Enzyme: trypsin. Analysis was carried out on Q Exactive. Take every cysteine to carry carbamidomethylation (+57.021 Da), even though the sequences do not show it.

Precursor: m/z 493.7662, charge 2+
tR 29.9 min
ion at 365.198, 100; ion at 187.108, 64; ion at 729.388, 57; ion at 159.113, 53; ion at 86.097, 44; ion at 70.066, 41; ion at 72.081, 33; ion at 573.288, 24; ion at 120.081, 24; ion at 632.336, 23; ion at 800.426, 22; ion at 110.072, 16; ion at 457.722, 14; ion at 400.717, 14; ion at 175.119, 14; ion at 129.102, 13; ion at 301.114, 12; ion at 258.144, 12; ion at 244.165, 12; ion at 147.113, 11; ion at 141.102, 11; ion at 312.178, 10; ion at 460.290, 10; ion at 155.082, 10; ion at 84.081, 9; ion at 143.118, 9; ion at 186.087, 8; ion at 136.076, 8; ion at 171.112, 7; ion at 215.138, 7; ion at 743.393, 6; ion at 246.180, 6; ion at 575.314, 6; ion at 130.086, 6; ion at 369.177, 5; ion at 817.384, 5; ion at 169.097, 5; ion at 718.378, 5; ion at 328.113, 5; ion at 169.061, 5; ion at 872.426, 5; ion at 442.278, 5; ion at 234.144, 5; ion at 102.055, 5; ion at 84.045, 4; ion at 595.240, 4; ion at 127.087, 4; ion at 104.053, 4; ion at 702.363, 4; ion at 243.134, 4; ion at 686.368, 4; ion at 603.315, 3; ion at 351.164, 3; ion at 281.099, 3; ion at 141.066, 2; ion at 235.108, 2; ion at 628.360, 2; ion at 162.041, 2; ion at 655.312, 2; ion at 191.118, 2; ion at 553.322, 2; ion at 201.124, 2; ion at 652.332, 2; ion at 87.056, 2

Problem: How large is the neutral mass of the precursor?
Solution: The m/z less the proton mass (1.00728), all multiplied by 2, is 985.518 Da.

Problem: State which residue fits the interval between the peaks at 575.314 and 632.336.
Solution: Between the peaks lies a gap of 57.022, matching glycine (G), for which the residue mass is 57.021.

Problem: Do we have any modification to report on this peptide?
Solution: None to report.

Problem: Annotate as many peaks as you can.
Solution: immonium P (70.07); immonium V (72.08); immonium L/I (86.10); internal-PG-CO (127.09); internal-VA-CO (143.12); internal-PG (155.08); a2 (159.11); b2-H2O (169.10); internal-VA (171.11); y1 (175.12); b2 (187.11); internal-TL (215.14); b3 (258.14); y7²⁺ (365.20); y8²⁺ (400.72); y4-H2O (442.28); y4 (460.29); y5 (575.31); y6 (632.34); y7 (729.39); y8 (800.43)

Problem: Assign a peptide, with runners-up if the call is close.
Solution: SVAPGDTLAR
Match confidence: 99%